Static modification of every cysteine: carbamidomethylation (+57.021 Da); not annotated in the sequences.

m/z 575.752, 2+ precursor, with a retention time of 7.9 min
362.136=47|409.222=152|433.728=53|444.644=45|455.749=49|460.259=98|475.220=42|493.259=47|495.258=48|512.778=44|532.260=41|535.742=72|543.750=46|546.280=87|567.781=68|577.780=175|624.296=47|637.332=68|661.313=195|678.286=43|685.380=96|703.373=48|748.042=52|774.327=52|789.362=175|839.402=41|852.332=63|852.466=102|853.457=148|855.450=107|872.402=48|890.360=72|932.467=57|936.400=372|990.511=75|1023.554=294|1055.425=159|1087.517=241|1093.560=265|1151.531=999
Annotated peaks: 362.14 b3; 409.22 y3; 543.75 prec-CH4SO++; 546.28 y4; 661.31 y5; 678.29 b6-CH4SO; 789.36 y6; 872.40 y7-CH4SO; 936.40 y7
Best candidate: DVM[+15.9949]QDHFSR 0.99
Mods: oxidation on M3; Theoretical neutral mass: 1149.4873 Da; Explained intensity: 24%; Bond coverage: 5 of 8; Protein: Clusterin (CLU, P10909); Location: 174-182; Neutral mass: 1149.489 Da

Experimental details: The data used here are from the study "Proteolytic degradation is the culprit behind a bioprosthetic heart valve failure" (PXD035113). Species of origin: Homo sapiens. Enzyme: trypsin. Mass spectrometer: maXis.